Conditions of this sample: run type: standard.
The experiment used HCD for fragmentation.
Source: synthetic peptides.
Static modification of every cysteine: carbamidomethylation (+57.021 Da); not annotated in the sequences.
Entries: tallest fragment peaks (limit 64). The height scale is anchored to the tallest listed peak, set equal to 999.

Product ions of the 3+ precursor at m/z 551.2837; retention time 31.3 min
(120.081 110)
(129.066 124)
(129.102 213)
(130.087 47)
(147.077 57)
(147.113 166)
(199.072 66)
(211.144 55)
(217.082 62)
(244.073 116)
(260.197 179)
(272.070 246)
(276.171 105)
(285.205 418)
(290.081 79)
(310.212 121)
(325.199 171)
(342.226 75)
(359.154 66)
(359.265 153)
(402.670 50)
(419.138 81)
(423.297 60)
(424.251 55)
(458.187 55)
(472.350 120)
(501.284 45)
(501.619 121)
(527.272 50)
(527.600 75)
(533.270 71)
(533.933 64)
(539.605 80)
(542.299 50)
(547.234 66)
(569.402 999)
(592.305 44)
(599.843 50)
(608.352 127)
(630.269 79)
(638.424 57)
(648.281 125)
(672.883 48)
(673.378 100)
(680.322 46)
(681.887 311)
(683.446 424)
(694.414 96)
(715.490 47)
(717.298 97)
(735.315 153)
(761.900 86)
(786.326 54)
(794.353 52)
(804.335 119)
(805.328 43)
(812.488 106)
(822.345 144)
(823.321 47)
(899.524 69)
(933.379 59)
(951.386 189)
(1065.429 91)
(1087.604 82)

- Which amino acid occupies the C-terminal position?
  Lysine (K).

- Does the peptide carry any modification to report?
  No, there is none to report.

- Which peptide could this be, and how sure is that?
  1) ECFKTSSENPLVIK, firm, 99%

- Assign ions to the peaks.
  imm F (120.08); y1-H2O (129.10); y1-NH3 (130.09); y1 (147.11); SE-H2O internal (199.07); PL internal (211.14); SE internal (217.08); y2 (260.20); b2-H2O (272.07); FK internal (276.17); y5 2+ (285.21); b2 (290.08); PLV internal (310.21); y6 2+ (342.23); y3 (359.27); b3-H2O (419.14); PLVI internal (423.30); y4 (472.35); b4-H2O (547.23); y5 (569.40); y11-NH3 2+ (599.84); y11 2+ (608.35); b5-H2O (648.28); y12-H2O 2+ (672.88); y12-NH3 2+ (673.38); y12 2+ (681.89); y6 (683.45); b6-H2O (735.32); y13 2+ (761.90); y7 (812.49); b7-H2O (822.35); y8 (899.52); b8-H2O (951.39); b9-H2O (1065.43); y10 (1087.60)

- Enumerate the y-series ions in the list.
  y1, y2, y3, y4, y5, y6, y7, y8, y10, y11, y12 and y13.